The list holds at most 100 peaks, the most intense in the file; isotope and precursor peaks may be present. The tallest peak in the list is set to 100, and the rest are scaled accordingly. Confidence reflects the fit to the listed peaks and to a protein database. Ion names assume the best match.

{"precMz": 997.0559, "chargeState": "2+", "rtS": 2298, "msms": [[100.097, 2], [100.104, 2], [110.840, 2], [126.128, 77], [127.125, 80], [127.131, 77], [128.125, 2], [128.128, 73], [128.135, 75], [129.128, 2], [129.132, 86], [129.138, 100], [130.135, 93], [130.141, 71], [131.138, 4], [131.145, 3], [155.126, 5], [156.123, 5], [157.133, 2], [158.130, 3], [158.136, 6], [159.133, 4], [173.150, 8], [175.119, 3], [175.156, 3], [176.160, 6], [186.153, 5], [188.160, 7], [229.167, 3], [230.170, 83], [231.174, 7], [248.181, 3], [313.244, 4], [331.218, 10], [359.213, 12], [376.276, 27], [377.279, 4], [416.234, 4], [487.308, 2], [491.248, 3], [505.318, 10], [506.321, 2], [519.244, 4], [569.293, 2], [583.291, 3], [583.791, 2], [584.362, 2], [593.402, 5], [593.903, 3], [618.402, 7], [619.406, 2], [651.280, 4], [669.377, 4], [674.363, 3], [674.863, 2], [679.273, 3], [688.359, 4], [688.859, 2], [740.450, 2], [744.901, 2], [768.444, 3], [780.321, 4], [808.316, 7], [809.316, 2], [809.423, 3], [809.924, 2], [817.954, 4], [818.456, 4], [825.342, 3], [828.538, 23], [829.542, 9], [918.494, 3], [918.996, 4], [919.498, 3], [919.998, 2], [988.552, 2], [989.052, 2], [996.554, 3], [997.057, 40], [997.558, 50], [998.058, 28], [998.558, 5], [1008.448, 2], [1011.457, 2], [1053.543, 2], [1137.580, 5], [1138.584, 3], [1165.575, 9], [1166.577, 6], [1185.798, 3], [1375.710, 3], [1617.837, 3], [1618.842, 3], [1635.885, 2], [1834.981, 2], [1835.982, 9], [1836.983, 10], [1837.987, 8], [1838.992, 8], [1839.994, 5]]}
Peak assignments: y1 at 376.276, y2 at 505.318, y3 at 618.402, y5 at 828.538, y6 at 1185.798, y6++ at 593.402, y9++ at 817.954, b1 at 359.213, b2 at 519.244, b3 at 679.273, b4 at 808.316, b5 at 1165.575, b5++ at 583.291, b7 at 1375.710, b7++ at 688.359, b8++ at 744.901, b9 at 1617.837, b9++ at 809.423, y2-H2O at 487.308, a1 at 331.218, a2 at 491.248, a3 at 651.280, a4 at 780.321, a5 at 1137.580, parent-NH3++ at 988.552, parent++ at 997.057, EK(tmt)P internal at 584.362, tag ion at 230.170, tag reporter at 126.128, tag reporter at 127.125, tag reporter at 127.131, tag reporter at 128.125, tag reporter at 128.128, tag reporter at 128.135, tag reporter at 129.128, tag reporter at 129.132, tag reporter at 129.138, tag reporter at 130.135, tag reporter at 130.141, tag reporter at 131.138, tag reporter at 131.145, tag ion isotope at 231.174, y1 isotope at 377.279, y2 isotope at 506.321, b5++ isotope at 583.791, y6++ isotope at 593.903, y3 isotope at 619.406, b7++ isotope at 688.859, b4 isotope at 809.316, b9++ isotope at 809.924, y9++ isotope at 818.456, y5 isotope at 829.542, parent-NH3++ isotope at 989.052, parent++ isotope at 997.558, parent++ 2nd isotope at 998.058, parent++ 3rd isotope at 998.558, a5 isotope at 1138.584, b5 isotope at 1166.577, b9 isotope at 1618.842
Top candidate: (tmt)-EC(cam)C(cam)EK(tmt)PLLEK(tmt) (confident)
Elemental formula: C78[13C]12H152N17[15N]3O25S2 | Share of listed intensity explained: 88% | Bonds covered: 8 of 9 | Observed mass: 1992.097 Da | Stretches of unproven order: P6-L7

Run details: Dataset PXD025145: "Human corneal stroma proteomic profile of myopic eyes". The biological material was derived from Homo sapiens. The sample: run type: fraction series; material: corneal stroma tissue (surgical lenticule); clinical group: myopia; tmt channels: low myopia (3 pools) and high myopia (3 pools); fraction: fraction 5. Proteolysis was carried out with trypsin. Acquisition: HCD on Q Exactive.